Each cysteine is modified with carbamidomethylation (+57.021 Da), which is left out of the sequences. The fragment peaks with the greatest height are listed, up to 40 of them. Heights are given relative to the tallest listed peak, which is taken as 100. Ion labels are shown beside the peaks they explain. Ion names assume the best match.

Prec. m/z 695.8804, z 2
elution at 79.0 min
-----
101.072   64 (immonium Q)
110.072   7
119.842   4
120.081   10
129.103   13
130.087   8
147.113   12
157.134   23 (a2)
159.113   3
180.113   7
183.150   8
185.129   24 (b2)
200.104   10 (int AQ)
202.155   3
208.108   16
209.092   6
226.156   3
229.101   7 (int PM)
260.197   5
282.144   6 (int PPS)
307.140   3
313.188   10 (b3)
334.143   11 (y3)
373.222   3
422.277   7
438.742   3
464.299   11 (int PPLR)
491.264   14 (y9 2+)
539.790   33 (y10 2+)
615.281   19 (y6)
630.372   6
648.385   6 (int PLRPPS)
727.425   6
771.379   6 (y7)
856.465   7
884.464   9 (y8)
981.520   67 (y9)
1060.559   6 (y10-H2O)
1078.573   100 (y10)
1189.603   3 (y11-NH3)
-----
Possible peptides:
1. LAQPPLRPPSPMS (very strong)
Mods: none
Formula: C62H103N17O17S
Calculated monoisotopic mass: 1389.7439 Da
Matched intensity: 75%
Cleavages seen: 7 of 12
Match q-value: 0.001
Precursor neutral mass: 1389.746 Da
Cleavage: one end was not made by the enzyme
Residues whose order the peaks leave open: L1-A2, P8-S10, P11-S13

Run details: Sampled organism(s): Mus musculus. Conditions of this sample: fraction: SAX fraction pH 11. Enzyme used for proteolysis: trypsin. Fragmentation = HCD.